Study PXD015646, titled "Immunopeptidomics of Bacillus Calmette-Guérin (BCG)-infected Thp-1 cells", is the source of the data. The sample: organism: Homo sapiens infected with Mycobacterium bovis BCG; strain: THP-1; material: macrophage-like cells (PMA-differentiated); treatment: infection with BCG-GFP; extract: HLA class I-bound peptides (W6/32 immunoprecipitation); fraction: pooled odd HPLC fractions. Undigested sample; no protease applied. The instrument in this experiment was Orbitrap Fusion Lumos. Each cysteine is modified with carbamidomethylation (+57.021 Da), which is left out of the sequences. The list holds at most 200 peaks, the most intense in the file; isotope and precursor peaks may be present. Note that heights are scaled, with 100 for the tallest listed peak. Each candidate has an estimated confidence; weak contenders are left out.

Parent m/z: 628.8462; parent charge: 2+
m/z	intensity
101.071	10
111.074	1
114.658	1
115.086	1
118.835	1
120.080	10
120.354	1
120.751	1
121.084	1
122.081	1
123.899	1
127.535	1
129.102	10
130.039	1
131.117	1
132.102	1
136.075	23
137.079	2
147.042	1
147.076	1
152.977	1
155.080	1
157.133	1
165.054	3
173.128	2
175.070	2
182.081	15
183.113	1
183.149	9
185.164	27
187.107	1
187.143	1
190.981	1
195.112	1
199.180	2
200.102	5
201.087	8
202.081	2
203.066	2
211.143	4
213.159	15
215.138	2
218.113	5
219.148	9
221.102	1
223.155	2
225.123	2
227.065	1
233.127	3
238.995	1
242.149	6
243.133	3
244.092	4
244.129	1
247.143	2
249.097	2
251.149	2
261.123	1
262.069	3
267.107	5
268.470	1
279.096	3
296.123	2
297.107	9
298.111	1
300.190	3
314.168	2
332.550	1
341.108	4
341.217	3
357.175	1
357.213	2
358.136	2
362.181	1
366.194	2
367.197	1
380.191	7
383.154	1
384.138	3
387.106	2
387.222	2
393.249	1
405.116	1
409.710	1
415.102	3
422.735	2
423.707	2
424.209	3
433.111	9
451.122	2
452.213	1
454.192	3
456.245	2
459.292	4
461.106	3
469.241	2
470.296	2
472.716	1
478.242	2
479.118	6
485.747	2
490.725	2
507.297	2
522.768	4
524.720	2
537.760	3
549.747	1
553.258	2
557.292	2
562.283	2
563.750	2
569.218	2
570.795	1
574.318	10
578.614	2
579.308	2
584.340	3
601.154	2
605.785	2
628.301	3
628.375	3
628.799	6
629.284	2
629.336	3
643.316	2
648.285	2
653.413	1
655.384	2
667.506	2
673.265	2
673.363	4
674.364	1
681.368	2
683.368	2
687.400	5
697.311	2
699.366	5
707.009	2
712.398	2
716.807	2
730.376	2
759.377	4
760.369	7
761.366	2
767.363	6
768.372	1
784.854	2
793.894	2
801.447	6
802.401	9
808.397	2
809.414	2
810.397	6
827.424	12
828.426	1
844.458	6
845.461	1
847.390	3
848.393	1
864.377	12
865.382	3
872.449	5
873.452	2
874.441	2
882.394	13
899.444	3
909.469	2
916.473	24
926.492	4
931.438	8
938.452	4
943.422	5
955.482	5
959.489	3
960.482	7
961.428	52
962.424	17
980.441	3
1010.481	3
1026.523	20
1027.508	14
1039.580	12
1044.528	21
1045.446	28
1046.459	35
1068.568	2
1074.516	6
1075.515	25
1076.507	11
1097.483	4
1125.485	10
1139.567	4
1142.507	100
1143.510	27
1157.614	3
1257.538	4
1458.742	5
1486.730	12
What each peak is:
218.113: y(2)
459.292: y(4)
574.318: y(5)
687.400: y(6)
801.447: y(7)
916.473: y(8)
1044.528: y(9)
522.768: y(9) 2+
1157.614: y(10)
579.308: y(10) 2+
213.159: b(2)
341.217: b(3)
456.245: b(4)
683.368: b(6)
926.492: b(8)
1039.580: b(9)
200.102: y(2)-H2O
201.087: y(2)-NH3
314.168: y(3)-NH3
557.292: y(5)-NH3
899.444: y(8)-NH3
1026.523: y(9)-H2O
1027.508: y(9)-NH3
570.795: y(10)-NH3 2+
553.258: b(5)-NH3
909.469: b(8)-NH3
185.164: a(2)
357.175: int(LQD)
357.213: int(LDK)
358.136: int(QDN)
470.296: int(LDKL)
101.071: immonium Q
Sequence: VLQDNLDKLQA
How sure: 99%
Calculated monoisotopic mass: 1255.6772 Da; Error: +0.5 ppm; Matched intensity: 22%; Bond coverage: 9 of 10; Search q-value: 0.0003; Protein match: Mitochondrial inner membrane m-AAA protease component paraplegin (SPG7, Q9UQ90); Residues: 717-727; Observed mass: 1255.678 Da; Order taken from the database: Q10-A11